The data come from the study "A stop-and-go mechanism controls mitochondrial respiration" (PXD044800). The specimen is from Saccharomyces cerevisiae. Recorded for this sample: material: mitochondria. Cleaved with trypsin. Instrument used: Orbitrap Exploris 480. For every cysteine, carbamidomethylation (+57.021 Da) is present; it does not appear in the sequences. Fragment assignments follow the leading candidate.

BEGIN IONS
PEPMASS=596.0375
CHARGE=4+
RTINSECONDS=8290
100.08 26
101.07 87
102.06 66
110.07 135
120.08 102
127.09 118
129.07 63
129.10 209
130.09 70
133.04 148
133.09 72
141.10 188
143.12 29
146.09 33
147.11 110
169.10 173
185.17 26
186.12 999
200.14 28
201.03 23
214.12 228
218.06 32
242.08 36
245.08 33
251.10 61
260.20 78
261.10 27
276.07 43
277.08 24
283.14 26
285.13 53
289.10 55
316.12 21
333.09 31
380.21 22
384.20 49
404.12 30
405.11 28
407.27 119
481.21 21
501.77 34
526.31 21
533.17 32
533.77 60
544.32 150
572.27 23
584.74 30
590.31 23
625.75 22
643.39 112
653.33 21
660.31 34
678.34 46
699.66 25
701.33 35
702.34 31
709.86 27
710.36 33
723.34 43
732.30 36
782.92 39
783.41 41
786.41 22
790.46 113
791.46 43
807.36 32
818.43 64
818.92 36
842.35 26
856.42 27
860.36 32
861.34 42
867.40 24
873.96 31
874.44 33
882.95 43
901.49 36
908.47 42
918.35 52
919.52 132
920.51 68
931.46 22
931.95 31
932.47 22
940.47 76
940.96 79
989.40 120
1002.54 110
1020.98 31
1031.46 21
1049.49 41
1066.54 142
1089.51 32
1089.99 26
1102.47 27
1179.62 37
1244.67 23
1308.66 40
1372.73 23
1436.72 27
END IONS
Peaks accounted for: 147.11 = y1 +K | 260.20 = y2 +L | 407.27 = y3 +F | 544.32 = y4 +H | 643.39 = y5 +V | 790.46 = y6 +F | 1066.54 = y8 +M(+15.99)E | 533.77 = y8++ | 1179.62 = y9 +I | 590.31 = y9++ | 1308.66 = y10 +E | 1436.72 = y11 +Q | 782.92 = y12++ +K | 818.43 = y13++ +A | 882.95 = y14++ +E | 940.47 = y15++ +D | 699.66 = y17+++ +GC | 723.34 = y18+++ +A | 214.12 = b2 +NV | 129.10 = y1-H2O | 130.09 = y1-NH3 | 526.31 = y4-H2O | 901.49 = y7-H2O | 1002.54 = y8-CH4SO | 501.77 = y8-CH4SO++ | 1244.67 = y10-CH4SO | 1372.73 = y11-CH4SO | 709.86 = y11-H2O++ | 710.36 = y11-NH3++ | 873.96 = y14-H2O++ | 874.44 = y14-NH3++ | 908.47 = y15-CH4SO++ | 931.46 = y15-H2O++ | 931.95 = y15-NH3++ | 186.12 = a2 | 129.07 = internal-AG | 200.14 = internal-AK | 218.06 = internal-GC | 245.08 = internal-DE | 276.07 = internal-CD | 277.08 = internal-M(+15.99)E | 289.10 = internal-AGC | 316.12 = internal-DEA | 333.09 = internal-GCD | 384.20 = internal-FVH | 404.12 = internal-AGCD | 101.07 = Imm-Q | 102.06 = Imm-E | 110.07 = Imm-H | 120.08 = Imm-F | 133.04 = Imm-C(cam) | 783.41 = y12++ 13C
Matches: {"NVAGCDEAKQEIM(+15.99)EFVHFLK": "99%"}
Mass error: +0.7 ppm
Backbone bonds with an ion: 16 of 19
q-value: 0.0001
Observed mass: 2380.121 Da